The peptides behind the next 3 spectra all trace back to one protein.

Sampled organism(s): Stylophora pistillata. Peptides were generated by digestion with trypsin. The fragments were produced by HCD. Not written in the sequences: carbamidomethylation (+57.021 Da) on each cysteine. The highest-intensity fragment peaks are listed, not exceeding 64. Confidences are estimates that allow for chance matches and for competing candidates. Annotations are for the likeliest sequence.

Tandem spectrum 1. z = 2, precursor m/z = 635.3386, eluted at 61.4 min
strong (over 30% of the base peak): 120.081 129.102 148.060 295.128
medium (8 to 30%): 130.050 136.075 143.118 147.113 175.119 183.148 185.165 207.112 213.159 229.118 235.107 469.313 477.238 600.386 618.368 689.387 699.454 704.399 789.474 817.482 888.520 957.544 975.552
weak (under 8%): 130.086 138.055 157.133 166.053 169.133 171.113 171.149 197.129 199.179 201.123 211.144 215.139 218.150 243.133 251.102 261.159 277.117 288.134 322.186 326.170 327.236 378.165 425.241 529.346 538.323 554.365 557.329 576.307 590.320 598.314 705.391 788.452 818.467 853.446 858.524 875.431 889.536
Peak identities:
ion	m/z
y1	148.06
y2	295.13
b3	327.24
b5	557.33
b6	704.40
b7	817.48
b8	888.52
b9	975.55
y1-H2O	130.05
y2-H2O	277.12
b2-NH3	211.14
b9-H2O	957.54
internal VT	201.12
internal SF-CO	207.11
internal SF	235.11
internal FI	261.16
internal TEF	378.17
internal VTEF	477.24
imm. F	120.08
ID: KVVTEFIASFE
Reliability: confident, 99%

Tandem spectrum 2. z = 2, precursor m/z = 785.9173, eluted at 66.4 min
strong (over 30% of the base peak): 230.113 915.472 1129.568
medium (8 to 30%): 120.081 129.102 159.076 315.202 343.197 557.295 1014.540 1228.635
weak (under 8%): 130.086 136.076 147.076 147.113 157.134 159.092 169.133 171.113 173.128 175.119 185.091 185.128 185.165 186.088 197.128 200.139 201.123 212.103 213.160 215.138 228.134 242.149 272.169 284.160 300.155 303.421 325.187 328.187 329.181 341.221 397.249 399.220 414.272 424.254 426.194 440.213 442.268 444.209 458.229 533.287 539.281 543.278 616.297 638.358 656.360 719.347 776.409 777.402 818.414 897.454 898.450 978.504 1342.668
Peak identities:
ion	m/z
y1	175.12
y5	533.29
y7	719.35
y8	818.41
y9	915.47
y10	1014.54
y11	1129.57
y12	1228.64
b2	159.08
b3	230.11
b4	343.20
b5	442.27
b6	557.30
b7	656.36
y9-H2O	897.45
y9-NH3	898.45
b3-H2O	212.10
b4-H2O	325.19
b5-H2O	424.25
b6-H2O	539.28
a4	315.20
a5	414.27
p-NH3++	777.40
internal AI-CO	157.13
internal VP-CO	169.13
internal LG	171.11
internal AI	185.13
internal IV-CO	185.17
internal VP	197.13
internal IV	213.16
internal GAI	242.15
internal IVD	328.19
internal GAIV	341.22
internal PVGEG	440.21
ID: TGAIVDVPVGEGMLGR
Reliability: confident, 99%

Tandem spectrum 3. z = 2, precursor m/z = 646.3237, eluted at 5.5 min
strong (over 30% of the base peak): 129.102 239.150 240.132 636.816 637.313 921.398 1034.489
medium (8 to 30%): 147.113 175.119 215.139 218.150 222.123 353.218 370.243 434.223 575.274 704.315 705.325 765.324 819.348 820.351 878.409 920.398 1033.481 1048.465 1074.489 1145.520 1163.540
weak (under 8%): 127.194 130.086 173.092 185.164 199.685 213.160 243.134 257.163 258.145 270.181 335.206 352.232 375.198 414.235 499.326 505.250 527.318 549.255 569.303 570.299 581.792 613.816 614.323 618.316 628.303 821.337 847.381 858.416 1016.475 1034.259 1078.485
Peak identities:
ion	m/z
y1	147.11
y2	218.15
y4	434.22
y5	549.26
y7	765.32
y8	878.41
y10	1034.49
y11	1163.54
b2	258.15
b4	414.24
b5	527.32
b8	858.42
b10	1074.49
b11	1145.52
y1-H2O	129.10
y1-NH3	130.09
y10-H2O	1016.48
b2-H2O	240.13
a5	499.33
p-H2O++	637.31
internal VI-CO	185.16
internal VI	213.16
internal GVI	270.18
ID: KEGVISEDTDAK
Reliability: confident, 99%

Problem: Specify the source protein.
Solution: ATP synthase subunit alpha (ATP5A1, A0A2B4T1C4).

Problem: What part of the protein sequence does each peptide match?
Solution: TGAIVDVPVGEGMLGR (134-149), KEGVISEDTDAK (528-539), KVVTEFIASFE (542-552).

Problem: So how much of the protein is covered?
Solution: They account for 39 of the protein's 552 residues (7%).